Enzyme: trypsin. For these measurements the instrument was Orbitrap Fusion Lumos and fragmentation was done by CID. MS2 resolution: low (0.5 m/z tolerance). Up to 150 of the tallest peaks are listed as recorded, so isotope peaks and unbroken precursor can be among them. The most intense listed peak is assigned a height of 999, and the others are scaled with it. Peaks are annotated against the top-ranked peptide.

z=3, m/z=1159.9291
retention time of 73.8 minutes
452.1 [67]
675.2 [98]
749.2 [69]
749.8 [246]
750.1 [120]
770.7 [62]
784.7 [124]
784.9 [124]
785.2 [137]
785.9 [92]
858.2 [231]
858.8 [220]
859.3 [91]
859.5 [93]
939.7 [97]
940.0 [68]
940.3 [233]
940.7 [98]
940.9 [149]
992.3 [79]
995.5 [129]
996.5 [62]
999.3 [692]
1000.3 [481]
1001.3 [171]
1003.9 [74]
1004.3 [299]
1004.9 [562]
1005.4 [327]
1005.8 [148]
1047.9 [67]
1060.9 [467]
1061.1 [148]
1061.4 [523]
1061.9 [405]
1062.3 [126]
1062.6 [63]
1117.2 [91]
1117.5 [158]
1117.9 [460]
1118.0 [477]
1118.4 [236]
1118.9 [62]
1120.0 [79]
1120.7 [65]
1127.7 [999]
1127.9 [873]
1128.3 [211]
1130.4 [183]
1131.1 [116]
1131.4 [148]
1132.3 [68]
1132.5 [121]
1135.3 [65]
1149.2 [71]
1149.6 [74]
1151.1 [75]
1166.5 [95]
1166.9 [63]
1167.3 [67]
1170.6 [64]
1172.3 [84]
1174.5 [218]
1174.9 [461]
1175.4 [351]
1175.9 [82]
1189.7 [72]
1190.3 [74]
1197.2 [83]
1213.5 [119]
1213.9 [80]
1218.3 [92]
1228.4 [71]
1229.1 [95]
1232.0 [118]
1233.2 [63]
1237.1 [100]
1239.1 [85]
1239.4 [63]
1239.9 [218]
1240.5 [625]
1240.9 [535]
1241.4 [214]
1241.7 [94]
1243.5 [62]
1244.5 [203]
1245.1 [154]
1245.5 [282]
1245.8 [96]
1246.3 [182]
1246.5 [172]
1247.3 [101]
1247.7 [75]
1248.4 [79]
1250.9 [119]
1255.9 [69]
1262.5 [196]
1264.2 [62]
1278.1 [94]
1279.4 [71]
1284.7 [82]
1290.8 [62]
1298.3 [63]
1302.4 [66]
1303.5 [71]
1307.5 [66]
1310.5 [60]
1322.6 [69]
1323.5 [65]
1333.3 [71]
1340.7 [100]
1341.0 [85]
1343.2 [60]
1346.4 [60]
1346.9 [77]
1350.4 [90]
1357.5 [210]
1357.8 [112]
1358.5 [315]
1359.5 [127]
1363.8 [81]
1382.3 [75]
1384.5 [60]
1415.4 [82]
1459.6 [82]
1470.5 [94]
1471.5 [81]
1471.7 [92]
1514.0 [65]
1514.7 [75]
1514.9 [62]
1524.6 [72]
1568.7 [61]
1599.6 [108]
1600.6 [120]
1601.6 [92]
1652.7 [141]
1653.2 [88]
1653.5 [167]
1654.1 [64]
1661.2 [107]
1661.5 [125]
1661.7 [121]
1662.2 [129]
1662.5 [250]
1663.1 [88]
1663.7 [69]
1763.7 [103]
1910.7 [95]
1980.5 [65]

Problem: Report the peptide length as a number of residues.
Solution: Peptide length = 23 residues.

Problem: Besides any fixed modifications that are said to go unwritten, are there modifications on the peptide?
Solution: Yes, a TMTpro tag on the N-terminus and a TMTpro tag on K3.

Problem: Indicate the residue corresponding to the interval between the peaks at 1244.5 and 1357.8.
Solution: Gap of 113.3 observed, consistent with residue mass 113.1 for leucine or isoleucine (L/I).

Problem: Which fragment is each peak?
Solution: b4 = 1127.7, y8 = 999.3, b11 2+ = 1004.9, y20 2+ = 1240.9, b12 2+ = 1061.4, y8 isotope = 1000.3, b13 2+ = 1118.0, b14 2+ = 1174.9, b7 2+ = 749.8, b10 2+ = 940.3, b9 2+ = 858.8, y10 = 1244.5, y9 = 1130.4, b22 2+ = 1652.7, b8 2+ = 785.2, y11 = 1357.8, y5 = 675.2, b19 2+ = 1459.6, b5 = 1255.9, y22 2+ = 1514.0

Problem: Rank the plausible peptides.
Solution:
- (tmtpro)-FNK(tmtpro)EQQNAFYEILNMPNLNEEQR	very strong

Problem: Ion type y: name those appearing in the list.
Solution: y5, y8, y9, y10, y11, y20 and y22.